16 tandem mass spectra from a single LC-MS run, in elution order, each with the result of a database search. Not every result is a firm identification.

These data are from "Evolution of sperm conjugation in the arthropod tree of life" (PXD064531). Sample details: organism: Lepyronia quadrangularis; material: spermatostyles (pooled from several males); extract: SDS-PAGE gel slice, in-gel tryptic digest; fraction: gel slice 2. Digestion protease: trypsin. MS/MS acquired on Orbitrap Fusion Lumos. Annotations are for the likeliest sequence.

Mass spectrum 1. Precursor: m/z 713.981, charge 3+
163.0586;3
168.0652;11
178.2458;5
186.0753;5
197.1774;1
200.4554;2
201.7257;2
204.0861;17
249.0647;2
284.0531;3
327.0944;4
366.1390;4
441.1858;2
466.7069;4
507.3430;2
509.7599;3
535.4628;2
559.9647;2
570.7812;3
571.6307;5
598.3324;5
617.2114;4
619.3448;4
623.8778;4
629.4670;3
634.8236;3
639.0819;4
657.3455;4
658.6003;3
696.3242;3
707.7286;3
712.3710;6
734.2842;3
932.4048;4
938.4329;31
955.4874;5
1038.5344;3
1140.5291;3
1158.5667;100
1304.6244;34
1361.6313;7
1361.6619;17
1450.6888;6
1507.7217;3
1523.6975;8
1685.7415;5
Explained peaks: none made
Proposed sequence: no confident match

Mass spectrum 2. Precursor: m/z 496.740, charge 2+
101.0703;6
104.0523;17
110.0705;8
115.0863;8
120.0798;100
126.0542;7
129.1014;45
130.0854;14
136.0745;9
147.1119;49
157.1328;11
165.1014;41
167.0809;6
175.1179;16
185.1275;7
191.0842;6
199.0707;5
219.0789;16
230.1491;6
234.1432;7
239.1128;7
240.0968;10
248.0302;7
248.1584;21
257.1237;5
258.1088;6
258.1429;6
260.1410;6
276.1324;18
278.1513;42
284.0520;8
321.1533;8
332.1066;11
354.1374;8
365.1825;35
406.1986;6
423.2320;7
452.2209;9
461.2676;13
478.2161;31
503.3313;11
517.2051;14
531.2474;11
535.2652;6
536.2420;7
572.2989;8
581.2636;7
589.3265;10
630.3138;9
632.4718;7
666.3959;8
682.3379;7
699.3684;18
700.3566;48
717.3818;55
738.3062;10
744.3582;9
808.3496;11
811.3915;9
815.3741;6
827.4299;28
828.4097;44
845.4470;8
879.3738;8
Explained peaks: none made
Proposed sequence: unidentified

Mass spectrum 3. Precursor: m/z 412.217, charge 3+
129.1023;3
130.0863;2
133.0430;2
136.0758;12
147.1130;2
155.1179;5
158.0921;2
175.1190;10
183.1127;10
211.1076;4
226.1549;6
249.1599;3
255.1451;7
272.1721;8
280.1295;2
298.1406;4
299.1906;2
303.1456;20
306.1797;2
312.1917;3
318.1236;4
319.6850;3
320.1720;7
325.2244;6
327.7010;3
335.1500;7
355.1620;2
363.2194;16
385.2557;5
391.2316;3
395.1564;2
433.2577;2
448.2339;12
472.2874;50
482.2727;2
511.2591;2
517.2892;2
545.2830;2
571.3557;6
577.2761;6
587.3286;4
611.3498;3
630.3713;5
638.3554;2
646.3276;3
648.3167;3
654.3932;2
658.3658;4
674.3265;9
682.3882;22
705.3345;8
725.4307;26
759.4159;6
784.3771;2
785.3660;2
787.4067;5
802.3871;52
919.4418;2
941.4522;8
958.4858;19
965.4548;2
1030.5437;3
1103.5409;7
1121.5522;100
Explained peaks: y1 at 175.12, y2 at 335.15, y3 at 448.23, y4 at 577.28, y5 at 648.32, y6 at 705.33, y7 at 802.39, y8 at 958.49, y9 at 1121.55, b3 at 433.26, b5 at 587.33, b6 at 658.37, b7 at 787.41, y1-NH3 at 158.09, y2-NH3 at 318.12, y7-H2O at 784.38, y7-NH3 at 785.37, y9-H2O at 1103.54, a2 at 249.16, a6 at 630.37, a7 at 759.42, YR internal at 320.17, PGAE internal at 355.16, immonium C(cam) at 133.04, immonium Y at 136.08
Proposed sequence: LYRPGAELC[Carbamidomethyl]R
Confidence: 99%
Competing matches: none
Theoretical neutral mass: 1233.6288 Da | Source protein: Tektin (g.25433, A0A1B6GWJ6) | Order not fixed by the main ion series: none

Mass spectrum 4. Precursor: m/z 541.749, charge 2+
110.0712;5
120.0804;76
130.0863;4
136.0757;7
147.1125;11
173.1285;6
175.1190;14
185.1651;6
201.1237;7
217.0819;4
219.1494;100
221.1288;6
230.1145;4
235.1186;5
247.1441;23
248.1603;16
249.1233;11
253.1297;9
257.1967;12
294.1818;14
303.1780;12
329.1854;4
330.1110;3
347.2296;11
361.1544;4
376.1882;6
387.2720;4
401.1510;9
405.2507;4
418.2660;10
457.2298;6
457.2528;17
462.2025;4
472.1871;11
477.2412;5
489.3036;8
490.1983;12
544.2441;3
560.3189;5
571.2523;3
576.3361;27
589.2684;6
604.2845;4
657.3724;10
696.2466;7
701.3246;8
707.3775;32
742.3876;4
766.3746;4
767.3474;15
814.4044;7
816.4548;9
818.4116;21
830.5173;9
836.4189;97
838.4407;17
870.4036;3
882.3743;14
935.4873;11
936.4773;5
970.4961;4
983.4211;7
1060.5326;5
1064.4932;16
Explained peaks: y1 at 175.12, y2 at 303.18, y4 at 604.28, y5 at 767.35, y6 at 882.37, y7 at 983.42, b2 at 201.12, a2 at 173.13, immonium Y at 136.08
Proposed sequence: VTDYWDQR
Confidence: 90%
Competing matches: none
Theoretical neutral mass: 1081.4829 Da | Source protein: Uncharacterized protein (g.18062, A0A1B6FCF1) | Order not fixed by the main ion series: W5-D6

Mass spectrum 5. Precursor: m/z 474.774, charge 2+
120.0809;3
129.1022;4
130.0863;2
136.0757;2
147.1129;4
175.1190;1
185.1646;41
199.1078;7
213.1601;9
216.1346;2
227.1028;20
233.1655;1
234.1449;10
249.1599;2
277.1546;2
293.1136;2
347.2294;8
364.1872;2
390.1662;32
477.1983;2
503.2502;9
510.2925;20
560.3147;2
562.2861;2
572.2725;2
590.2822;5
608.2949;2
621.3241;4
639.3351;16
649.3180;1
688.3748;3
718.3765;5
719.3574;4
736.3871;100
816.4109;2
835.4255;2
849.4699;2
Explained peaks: y1 at 147.11, y2 at 234.14, y3 at 347.23, y4 at 510.29, y5 at 639.34, y6 at 736.39, y7 at 849.47, b2 at 213.16, y1-H2O at 129.10, y1-NH3 at 130.09, y2-H2O at 216.13, y5-H2O at 621.32, y6-H2O at 718.38, y6-NH3 at 719.36, a2 at 185.16, PE-CO internal at 199.11, PE internal at 227.10, YL-CO internal at 249.16, YL internal at 277.15, EY internal at 293.11, YLS internal at 364.19, PEY internal at 390.17, LPEY internal at 503.25, PEYLS internal at 590.28, immonium Y at 136.08
Proposed sequence: VLPEYLSK
Confidence: 99%
Competing matches: none
Theoretical neutral mass: 947.5328 Da | Source protein: FAD/NAD(P)-binding domain-containing protein (g.28074, A0A1B6F2X7) | Order not fixed by the main ion series: none

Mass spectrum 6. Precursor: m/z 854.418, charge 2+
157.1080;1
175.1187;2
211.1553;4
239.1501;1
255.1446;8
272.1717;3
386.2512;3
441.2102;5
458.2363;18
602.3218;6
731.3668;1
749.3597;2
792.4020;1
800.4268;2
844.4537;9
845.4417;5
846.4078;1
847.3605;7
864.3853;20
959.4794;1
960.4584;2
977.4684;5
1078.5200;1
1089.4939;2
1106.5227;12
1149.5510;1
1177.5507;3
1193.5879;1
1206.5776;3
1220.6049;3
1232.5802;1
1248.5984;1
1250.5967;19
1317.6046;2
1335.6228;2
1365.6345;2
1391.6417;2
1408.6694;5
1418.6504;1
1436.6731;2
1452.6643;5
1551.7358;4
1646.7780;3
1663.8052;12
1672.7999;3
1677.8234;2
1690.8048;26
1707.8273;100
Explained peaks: y1 at 175.12, y7 at 749.36, y8 at 864.39, b5 at 602.32, b7 at 844.45, b8 at 959.48, b9 at 1106.52, b10 at 1177.55, y7-H2O at 731.37, y8-NH3 at 847.36, b9-NH3 at 1089.49, a9 at 1078.52, a10 at 1149.55
Proposed sequence: EKSKELEDM[Oxidation]AGEVAR
Confidence: 80%
Competing matches: EKSKEELDM[Oxidation]AGEVAR (10%)
The order of two neighbouring residues is in doubt.

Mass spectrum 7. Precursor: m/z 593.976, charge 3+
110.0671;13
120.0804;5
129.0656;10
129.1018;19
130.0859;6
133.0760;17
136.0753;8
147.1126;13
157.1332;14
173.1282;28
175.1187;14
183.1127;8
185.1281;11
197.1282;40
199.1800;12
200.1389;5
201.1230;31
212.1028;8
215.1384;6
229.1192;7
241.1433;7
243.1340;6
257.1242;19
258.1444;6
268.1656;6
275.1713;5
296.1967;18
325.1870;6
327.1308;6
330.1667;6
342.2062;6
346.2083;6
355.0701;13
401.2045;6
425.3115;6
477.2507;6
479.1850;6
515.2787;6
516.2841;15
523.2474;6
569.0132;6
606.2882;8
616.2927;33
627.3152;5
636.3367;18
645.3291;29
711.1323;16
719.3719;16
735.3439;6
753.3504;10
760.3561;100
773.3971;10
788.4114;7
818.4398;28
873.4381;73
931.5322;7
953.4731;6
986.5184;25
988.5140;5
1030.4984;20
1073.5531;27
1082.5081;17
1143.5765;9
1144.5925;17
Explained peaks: none made
Proposed sequence: unassigned

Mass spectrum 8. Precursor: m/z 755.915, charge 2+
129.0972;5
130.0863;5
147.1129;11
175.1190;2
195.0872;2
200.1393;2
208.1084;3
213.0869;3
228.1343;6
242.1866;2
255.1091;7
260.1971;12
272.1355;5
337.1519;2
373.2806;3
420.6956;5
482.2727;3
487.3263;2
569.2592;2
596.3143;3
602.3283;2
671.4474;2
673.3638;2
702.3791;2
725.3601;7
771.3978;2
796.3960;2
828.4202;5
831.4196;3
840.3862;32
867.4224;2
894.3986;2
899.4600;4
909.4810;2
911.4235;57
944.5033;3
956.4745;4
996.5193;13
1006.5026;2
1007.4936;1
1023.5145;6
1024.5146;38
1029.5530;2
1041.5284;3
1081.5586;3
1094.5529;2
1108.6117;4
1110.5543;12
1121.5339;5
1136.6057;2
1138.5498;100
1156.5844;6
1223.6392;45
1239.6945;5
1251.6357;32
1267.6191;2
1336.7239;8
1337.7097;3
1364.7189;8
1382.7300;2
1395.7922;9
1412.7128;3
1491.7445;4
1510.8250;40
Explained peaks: none made
Proposed sequence: none found

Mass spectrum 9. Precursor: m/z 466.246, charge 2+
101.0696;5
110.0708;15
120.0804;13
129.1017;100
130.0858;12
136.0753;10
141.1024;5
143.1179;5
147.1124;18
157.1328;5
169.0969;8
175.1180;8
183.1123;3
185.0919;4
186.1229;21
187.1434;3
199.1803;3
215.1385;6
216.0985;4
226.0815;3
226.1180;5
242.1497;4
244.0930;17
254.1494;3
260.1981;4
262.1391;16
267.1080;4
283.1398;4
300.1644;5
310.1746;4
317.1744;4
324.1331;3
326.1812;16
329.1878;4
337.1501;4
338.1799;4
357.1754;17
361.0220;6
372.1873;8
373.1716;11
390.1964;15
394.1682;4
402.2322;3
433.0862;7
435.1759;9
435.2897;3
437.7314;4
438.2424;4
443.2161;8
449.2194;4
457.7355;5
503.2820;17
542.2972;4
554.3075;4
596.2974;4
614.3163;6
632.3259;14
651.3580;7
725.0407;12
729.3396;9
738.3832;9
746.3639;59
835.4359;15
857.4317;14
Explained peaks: none made
Proposed sequence: no reliable match

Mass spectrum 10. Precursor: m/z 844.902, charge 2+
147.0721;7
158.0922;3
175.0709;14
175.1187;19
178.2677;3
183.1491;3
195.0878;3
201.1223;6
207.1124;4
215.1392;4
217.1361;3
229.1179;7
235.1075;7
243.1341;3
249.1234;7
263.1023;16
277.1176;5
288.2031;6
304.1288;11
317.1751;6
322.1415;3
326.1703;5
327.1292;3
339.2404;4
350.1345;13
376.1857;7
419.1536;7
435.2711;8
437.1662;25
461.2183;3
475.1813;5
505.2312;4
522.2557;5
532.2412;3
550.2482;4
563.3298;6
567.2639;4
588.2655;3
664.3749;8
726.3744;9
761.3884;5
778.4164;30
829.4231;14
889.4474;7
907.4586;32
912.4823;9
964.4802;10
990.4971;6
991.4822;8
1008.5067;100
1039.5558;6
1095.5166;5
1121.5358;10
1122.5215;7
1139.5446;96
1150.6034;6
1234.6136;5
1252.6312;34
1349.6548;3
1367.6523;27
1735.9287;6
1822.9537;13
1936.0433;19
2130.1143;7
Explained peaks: y1 at 175.12, y2 at 288.20, y3 at 435.27, y4 at 563.33, y5 at 664.37, y6 at 778.42, y7 at 907.46, y8 at 1008.51, y9 at 1139.54, y10 at 1252.63, y11 at 1367.65, b2 at 175.07, b3 at 322.14, b4 at 437.17, b5 at 550.25, y1-NH3 at 158.09, y6-NH3 at 761.39, y7-H2O at 889.45, y8-H2O at 990.50, y8-NH3 at 991.48, y9-H2O at 1121.54, y9-NH3 at 1122.52, y10-H2O at 1234.61, y11-H2O at 1349.65, b3-H2O at 304.13, b4-H2O at 419.15, b5-H2O at 532.24, a5 at 522.26, DL-CO internal at 201.12, SF-CO internal at 207.11, DL internal at 229.12, SF internal at 235.11, FD internal at 263.10, SFD internal at 350.13, FDL internal at 376.19
Proposed sequence: SSFDLMTENTQFLR
Confidence: 99%
Competing matches: none
Theoretical neutral mass: 1687.7876 Da | Source protein: 2-oxoglutarate dehydrogenase complex component E1 (g.37313, A0A1B6F0F5) | Order not fixed by the main ion series: none

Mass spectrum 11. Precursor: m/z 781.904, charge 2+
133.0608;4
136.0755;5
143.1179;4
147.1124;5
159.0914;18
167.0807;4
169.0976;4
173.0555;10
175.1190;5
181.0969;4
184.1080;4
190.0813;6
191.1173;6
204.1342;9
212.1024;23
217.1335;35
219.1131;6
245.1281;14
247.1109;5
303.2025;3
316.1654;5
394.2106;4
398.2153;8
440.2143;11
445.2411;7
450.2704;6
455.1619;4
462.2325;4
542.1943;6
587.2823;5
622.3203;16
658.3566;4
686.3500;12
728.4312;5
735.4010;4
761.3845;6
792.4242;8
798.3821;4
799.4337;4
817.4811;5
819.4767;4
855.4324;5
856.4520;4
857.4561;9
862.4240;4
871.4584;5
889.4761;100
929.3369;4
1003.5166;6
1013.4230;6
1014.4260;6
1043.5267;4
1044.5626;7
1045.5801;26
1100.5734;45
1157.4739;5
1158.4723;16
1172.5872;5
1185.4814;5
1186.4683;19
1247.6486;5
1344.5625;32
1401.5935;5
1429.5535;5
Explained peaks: y1 at 147.11, y2 at 204.13, y3 at 303.20, y4 at 450.27, y6 at 622.32, y7 at 735.40, y8 at 792.42, y9 at 889.48, y9^2 at 445.24, y10 at 1003.52, y11 at 1100.57, y12 at 1247.65, b2 at 219.11, b3 at 316.17, y9-H2O at 871.46, a2 at 191.12, PGIGD internal at 440.21, PGIGDF internal at 587.28
Proposed sequence: FAPFPNPGIGDFVGK
Confidence: 99%
Competing matches: none
Theoretical neutral mass: 1561.7929 Da | Order not fixed by the main ion series: F1-A2, G10-D11

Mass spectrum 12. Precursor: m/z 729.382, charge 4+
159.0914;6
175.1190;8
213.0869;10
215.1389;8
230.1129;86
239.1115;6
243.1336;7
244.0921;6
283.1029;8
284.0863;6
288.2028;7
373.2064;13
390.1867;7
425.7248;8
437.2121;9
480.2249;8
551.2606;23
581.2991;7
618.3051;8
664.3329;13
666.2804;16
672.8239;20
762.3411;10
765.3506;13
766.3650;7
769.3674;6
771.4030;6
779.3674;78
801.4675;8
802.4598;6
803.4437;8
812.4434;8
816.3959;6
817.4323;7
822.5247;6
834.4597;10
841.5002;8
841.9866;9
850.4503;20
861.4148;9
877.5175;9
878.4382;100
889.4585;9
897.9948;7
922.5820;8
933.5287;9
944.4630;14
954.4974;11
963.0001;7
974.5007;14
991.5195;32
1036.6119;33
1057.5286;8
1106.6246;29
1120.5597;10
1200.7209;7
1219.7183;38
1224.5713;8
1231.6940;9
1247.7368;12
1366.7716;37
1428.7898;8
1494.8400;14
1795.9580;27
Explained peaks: y1 at 175.12, y3 at 437.21, y4 at 551.26, y5 at 666.28, y6 at 779.37, y6^2 at 390.19, y7 at 878.44, y6-NH3 at 762.34, y7-NH3 at 861.41, immonium W at 159.09
Proposed sequence: IPWGSLKYLIGEVM[Oxidation]YGGRVIDNFDR
Confidence: 90%
Competing matches: none
Theoretical neutral mass: 2913.4847 Da | Source protein: Uncharacterized protein (g.7156, A0A1B6FAD1) | Order not fixed by the main ion series: I1-R18, F23-D24

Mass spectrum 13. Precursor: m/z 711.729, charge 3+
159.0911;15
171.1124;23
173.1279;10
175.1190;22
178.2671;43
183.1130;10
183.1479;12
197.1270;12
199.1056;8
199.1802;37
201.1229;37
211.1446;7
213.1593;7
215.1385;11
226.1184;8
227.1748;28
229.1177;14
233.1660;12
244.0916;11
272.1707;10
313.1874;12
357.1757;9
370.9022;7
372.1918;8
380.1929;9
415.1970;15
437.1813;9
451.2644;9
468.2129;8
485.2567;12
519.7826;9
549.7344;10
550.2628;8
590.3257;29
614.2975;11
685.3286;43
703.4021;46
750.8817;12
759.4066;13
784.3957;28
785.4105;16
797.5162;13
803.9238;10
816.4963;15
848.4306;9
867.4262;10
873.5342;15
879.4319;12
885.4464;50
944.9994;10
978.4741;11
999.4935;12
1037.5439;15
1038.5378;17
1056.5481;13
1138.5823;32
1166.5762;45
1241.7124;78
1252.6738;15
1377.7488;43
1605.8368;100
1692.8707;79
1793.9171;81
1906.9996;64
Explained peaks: y1 at 175.12, y2 at 272.17, y12 at 1377.75, y14 at 1605.84, y15 at 1692.87, y16 at 1793.92, y17 at 1907.00, b2 at 227.17, y17-H2O^2 at 945.00, a2 at 199.18
Proposed sequence: LLLTSPMGTTSTLLFERPR
Confidence: 90%
Competing matches: none
Theoretical neutral mass: 2132.1664 Da | Source protein: furin (g.42895, A0A1B6GHW2) | Order not fixed by the main ion series: P6-M7, G8-R17

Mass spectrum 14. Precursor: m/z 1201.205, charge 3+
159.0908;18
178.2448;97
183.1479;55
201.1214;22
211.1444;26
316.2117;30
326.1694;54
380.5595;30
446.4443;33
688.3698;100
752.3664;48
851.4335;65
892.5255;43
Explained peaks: none made
Proposed sequence: unassigned

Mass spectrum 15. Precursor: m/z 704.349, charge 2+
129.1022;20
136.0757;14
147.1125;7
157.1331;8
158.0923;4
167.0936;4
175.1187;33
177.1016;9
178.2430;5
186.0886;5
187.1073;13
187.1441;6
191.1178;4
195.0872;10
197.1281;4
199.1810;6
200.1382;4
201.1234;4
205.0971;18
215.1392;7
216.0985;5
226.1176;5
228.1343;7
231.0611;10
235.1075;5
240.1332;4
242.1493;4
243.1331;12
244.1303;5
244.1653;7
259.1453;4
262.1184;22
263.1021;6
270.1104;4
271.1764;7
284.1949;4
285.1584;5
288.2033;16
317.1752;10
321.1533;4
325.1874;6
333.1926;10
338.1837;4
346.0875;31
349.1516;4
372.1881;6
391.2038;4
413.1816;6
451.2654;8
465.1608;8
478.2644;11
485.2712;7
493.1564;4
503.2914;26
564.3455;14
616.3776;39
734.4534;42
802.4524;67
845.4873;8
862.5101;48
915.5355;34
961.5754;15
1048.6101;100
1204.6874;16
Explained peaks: none made
Proposed sequence: no confident match
Some peaks fit a peptide that may have been co-isolated: GFGVSVQGIIIYR [z=2] - y1 at 175.12, b2 at 205.10, b3 at 262.12, y2 at 338.18, y3 at 451.27, y6 at 734.45, y7 at 862.51, y9 at 1048.61

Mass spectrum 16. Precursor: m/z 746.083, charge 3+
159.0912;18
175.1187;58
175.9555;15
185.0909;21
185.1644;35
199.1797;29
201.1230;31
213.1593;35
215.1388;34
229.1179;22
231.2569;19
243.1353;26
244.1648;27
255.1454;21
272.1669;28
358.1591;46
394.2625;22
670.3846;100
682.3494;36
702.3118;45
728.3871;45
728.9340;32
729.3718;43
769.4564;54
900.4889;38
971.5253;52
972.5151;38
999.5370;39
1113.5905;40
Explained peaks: y1 at 175.12, y2 at 272.17, y6 at 670.38, y7 at 769.46, y8 at 900.49, y9 at 971.53, y11 at 1113.59, b2 at 213.16, y2-NH3 at 255.15, a2 at 185.16, TV internal at 201.12, VE internal at 229.12
Proposed sequence: VLVDPGTTVLQAAAMVGVEIPR
Confidence: 90%
Competing matches: none
Theoretical neutral mass: 2235.2297 Da | Source protein: NADH-ubiquinone oxidoreductase 75 kDa subunit, mitochondrial (g.22926, A0A1B6ERQ3) | Order not fixed by the main ion series: V1-L2, V3-Q11, G17-I20